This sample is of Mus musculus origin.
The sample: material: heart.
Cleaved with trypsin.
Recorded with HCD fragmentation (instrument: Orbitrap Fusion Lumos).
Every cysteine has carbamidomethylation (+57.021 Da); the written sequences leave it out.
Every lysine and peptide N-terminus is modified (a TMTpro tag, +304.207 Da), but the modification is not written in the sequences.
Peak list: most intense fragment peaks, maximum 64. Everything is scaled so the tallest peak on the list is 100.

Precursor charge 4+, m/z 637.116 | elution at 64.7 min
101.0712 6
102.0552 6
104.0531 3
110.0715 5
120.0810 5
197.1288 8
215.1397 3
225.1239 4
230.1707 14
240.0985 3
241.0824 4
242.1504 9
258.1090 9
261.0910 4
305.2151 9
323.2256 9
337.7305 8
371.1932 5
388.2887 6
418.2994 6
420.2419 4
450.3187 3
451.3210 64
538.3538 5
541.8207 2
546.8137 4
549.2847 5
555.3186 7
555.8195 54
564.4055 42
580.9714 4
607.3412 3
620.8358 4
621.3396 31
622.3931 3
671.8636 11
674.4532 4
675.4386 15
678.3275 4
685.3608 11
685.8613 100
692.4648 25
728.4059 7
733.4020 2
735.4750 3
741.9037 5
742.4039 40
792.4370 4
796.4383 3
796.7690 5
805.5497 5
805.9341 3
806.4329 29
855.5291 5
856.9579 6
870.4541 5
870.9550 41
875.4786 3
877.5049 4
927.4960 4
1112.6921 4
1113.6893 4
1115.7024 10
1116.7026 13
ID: DEEKMELQEIQLK
Estimated confidence: 50%
Alternatives: DEEKMEIQEIQLK [50%]
The sequence fits with Ile and with Leu.
Observed mass: 2544.435 Da
What each peak is, taking the likeliest candidate: 451.3210 (y1) | 564.4055 (y2) | 692.4648 (y3) | 805.5497 (y4) | 420.2419 (b1) | 549.2847 (b2) | 678.3275 (b3) | 555.8195 (b4(2+)) | 621.3396 (b5(2+)) | 685.8613 (b6(2+)) | 742.4039 (b7(2+)) | 806.4329 (b8(2+)) | 870.9550 (b9(2+)) | 927.4960 (b10(2+)) | 674.4532 (y3-H2O) | 675.4386 (y3-NH3) | 546.8137 (b4-H2O(2+)) | 733.4020 (b7-H2O(2+)) | 240.0985 (internal-QE-H2O) | 242.1504 (internal-LQ) | 258.1090 (internal-QE) | 261.0910 (internal-ME) | 371.1932 (internal-ELQ) | 101.0712 (immonium Q) | 102.0552 (immonium E) | 104.0531 (immonium M) | 305.2151 (tag ion)